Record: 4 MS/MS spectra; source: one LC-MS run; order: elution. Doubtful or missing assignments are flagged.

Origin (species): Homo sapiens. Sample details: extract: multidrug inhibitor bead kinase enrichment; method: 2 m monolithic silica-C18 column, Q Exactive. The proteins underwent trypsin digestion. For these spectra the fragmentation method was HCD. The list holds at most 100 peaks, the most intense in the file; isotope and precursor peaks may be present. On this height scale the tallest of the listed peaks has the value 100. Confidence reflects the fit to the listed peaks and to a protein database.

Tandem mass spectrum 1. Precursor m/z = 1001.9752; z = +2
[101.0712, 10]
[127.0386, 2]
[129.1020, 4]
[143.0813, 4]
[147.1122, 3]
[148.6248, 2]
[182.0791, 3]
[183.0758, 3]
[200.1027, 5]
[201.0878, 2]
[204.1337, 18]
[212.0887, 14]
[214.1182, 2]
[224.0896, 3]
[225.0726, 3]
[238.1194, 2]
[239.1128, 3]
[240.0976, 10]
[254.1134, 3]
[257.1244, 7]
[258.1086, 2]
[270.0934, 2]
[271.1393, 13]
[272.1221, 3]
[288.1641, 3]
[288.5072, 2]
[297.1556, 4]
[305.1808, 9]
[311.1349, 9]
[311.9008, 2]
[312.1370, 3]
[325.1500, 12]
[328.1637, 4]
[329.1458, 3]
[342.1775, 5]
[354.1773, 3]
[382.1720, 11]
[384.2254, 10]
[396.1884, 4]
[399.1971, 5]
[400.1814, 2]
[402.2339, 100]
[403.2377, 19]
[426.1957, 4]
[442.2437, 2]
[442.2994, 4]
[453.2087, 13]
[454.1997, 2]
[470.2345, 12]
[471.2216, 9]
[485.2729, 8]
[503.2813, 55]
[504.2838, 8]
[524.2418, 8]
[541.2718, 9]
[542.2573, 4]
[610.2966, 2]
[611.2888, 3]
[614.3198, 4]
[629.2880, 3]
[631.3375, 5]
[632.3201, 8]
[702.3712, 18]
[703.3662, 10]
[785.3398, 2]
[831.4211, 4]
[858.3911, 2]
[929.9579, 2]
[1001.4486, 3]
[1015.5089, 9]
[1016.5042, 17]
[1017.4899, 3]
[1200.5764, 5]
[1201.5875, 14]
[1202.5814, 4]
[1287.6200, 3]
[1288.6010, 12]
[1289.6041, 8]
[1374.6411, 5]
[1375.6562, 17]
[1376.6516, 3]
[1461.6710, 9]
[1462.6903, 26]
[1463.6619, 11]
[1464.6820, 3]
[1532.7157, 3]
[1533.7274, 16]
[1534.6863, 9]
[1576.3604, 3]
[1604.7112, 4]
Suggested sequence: AAQQAASSSGQGQQ[Deamidated]AQTPTGK
Conf.: high
Peaks accounted for:
  402.2339 y4
  503.2813 y5
  1462.6903 y15
  403.2377 y4 iso1
  702.3712 y7
  204.1337 y2
  1375.6562 y14
  1016.5042 y10
  1533.7274 y16
  1201.5875 y12
  271.1393 b3
  453.2087 b5-NH3
  470.2345 b5
  1288.6010 y13
  382.1720 b4-NH3
  101.0712 imm(Q)
  384.2254 y4-H2O
  541.2718 b6
  305.1808 y3
  1289.6041 y13 iso1
  504.2838 y5 iso1
  524.2418 b6-NH3
  485.2729 y5-H2O
  257.1244 internal-QQ
  399.1971 b4
  200.1027 internal-AQ
  631.3375 y6
  831.4211 y8
  614.3198 y6-NH3
  143.0813 b2
  129.1020 y1-H2O
  328.1637 internal-AQQ
  1202.5814 y12 iso1
  1376.6516 y14 iso1
  329.1458 internal-QQ[Deamidated]A
  147.1122 y1
  254.1134 b3-NH3
  785.3398 b9-NH3
  858.3911 y18-NH3^2
  610.2966 b7-H2O
  258.1086 internal-QQ[Deamidated]
  201.0878 internal-Q[Deamidated]A

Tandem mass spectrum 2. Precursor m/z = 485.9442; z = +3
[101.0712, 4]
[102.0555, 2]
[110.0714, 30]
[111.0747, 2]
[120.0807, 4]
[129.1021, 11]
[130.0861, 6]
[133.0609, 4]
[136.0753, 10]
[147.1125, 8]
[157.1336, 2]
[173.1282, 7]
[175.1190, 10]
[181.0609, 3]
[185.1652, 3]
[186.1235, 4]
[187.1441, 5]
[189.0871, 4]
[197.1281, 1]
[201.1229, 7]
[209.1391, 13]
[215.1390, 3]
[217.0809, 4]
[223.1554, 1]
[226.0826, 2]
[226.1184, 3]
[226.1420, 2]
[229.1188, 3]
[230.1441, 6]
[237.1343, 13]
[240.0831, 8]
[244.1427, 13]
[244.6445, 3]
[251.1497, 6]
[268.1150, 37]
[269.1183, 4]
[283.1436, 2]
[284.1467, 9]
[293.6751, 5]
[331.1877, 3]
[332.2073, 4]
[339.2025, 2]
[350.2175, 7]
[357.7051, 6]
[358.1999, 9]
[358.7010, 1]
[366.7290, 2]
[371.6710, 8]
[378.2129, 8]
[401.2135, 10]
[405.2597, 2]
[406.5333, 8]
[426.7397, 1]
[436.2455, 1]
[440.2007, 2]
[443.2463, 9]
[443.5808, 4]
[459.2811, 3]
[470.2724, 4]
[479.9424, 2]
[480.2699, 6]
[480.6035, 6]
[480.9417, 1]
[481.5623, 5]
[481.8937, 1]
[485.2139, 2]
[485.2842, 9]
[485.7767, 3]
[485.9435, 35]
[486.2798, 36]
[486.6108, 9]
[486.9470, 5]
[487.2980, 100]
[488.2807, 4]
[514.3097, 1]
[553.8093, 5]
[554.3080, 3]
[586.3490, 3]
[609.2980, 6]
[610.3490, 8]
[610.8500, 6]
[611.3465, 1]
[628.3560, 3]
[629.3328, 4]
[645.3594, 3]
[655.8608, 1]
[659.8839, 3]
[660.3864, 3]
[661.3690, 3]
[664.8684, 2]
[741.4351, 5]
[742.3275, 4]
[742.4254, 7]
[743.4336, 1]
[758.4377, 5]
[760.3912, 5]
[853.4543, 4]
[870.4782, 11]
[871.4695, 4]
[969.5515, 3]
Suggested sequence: HVLHVQLN[Deamidated]RPNK
Conf.: moderate
Runners-up: HVLHVQ[Deamidated]LNRPNK (very low); HVLHVQLNRPN[Deamidated]K (very low)
Too few site-determining ions to place the modification firmly.
Peaks accounted for (first sequence):
  486.2798 p^3 iso1
  485.9435 p^3
  110.0714 imm(H)
  244.1427 b4^2
  237.1343 b2
  209.1391 a2
  870.4782 y7
  129.1021 y1-H2O
  486.6108 p^3 iso2
  147.1125 y1
  610.3490 y10^2
  742.4254 y6
  350.2175 b3
  357.7051 b6^2
  130.0861 y1-NH3
  480.6035 p-NH3^3 iso1
  480.2699 p-NH3^3
  610.8500 y10^2 iso1
  553.8093 y9^2
  293.6751 b5^2
  486.9470 p^3 iso3
  629.3328 y5
  332.2073 b3-H2O
  853.4543 y7-NH3
  101.0712 imm(Q)
  659.8839 y11^2
  586.3490 b5
  660.3864 y11^2 iso1
  554.3080 y9^2 iso1
  969.5515 y8
  244.6445 b4^2 iso1
  479.9424 p-H2O^3
  111.0747 imm(H) iso1
  611.3465 y10^2 iso2
  480.9417 p-NH3^3 iso2
  514.3097 y4
  743.4336 y6 iso1

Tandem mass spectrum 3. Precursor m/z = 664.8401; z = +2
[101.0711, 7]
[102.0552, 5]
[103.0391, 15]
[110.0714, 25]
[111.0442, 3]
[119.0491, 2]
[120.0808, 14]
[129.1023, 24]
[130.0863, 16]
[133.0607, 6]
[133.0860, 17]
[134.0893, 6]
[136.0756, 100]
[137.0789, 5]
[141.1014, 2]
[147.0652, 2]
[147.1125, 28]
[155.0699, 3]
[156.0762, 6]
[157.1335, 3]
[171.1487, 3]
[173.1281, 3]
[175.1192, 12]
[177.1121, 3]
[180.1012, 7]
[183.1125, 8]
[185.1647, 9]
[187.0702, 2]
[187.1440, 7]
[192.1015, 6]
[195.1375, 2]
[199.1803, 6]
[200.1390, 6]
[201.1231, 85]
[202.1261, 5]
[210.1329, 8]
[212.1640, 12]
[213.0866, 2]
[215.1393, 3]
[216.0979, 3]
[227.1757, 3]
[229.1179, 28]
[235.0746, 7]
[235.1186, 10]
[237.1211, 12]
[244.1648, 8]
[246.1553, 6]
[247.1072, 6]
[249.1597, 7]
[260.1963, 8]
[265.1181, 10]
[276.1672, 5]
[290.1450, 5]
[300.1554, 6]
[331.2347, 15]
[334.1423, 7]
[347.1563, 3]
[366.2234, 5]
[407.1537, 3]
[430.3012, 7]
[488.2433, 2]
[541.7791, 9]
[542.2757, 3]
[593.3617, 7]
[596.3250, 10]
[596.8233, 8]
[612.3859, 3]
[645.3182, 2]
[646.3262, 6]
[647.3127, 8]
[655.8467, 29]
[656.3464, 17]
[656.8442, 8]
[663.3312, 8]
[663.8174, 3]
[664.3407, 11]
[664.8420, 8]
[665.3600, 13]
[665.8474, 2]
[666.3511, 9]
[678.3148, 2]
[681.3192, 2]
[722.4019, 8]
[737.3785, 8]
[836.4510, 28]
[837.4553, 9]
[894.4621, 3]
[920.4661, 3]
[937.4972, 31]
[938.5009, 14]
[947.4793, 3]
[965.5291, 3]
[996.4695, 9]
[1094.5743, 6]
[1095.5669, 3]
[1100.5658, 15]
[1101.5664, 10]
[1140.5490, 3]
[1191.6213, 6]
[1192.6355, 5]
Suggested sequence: N[Deamidated]LYTNEYVAIK
Conf.: very high
Peaks accounted for:
  136.0756 imm(Y)
  201.1231 a2
  937.4972 y8
  836.4510 y7
  147.1125 y1
  229.1179 b2
  129.1023 y1-H2O
  130.0863 y1-NH3
  331.2347 y3
  1100.5658 y9
  938.5009 y8 iso1
  237.1211 internal-YT-CO
  265.1181 internal-YT
  1101.5664 y9 iso1
  837.4553 y7 iso1
  541.7791 y9-H2O^2
  722.4019 y6
  664.8420 p^2
  260.1963 y2
  593.3617 y5
  430.3012 y4
  247.1072 internal-YT-H2O
  137.0789 imm(Y) iso1
  202.1261 a2 iso1
  102.0552 imm(E)
  542.2757 y9-H2O^2 iso1
  920.4661 y8-NH3
  407.1537 internal-NEY
  216.0979 internal-TN

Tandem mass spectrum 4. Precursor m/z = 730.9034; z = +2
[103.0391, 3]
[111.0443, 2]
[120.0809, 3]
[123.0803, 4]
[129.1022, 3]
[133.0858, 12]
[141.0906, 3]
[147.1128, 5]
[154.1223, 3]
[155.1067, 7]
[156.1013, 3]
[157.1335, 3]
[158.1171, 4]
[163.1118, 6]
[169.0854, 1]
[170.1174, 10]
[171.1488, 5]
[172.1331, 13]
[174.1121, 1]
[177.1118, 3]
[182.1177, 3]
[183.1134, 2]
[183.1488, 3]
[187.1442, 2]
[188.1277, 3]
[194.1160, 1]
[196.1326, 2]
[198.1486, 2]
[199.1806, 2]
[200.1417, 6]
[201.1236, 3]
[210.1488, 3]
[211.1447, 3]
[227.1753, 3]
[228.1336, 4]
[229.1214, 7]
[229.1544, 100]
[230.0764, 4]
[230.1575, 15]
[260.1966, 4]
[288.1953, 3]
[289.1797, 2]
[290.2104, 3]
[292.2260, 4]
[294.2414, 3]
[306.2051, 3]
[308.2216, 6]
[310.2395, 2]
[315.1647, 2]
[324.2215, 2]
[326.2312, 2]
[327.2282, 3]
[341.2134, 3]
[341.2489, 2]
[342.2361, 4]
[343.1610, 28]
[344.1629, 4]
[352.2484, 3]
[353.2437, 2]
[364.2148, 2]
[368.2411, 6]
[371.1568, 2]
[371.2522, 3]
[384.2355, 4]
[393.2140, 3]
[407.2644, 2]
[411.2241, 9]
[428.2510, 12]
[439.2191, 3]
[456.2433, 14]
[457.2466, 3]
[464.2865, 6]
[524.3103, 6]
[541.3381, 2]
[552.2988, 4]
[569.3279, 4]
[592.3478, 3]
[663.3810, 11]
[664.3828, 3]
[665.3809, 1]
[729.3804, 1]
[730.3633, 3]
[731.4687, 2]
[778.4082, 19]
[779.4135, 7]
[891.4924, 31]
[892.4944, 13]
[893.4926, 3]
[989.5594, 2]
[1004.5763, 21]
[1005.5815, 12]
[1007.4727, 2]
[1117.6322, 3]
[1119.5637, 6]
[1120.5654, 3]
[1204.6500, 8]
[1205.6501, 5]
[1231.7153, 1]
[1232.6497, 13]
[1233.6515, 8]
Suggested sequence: LDNLLLDAQGFLK at M+1
Conf.: high
Peaks accounted for:
  891.4924 y8
  343.1610 b3
  1004.5763 y9
  778.4082 y7
  456.2433 b4
  892.4944 y8 iso1
  1005.5815 y9 iso1
  428.2510 a4
  663.3810 y6
  779.4135 y7 iso1
  464.2865 y4
  147.1128 y1
  569.3279 b5
  552.2988 b5-NH3
  260.1966 y2
  344.1629 b3 iso1
  129.1022 y1-H2O
  893.4926 y8 iso2
  439.2191 b4-NH3
  664.3828 y6 iso1
  201.1236 a2
  592.3478 y5
  457.2466 b4 iso1
  120.0809 imm(F)
  315.1647 a3
  407.2644 y3
  665.3809 y6 iso2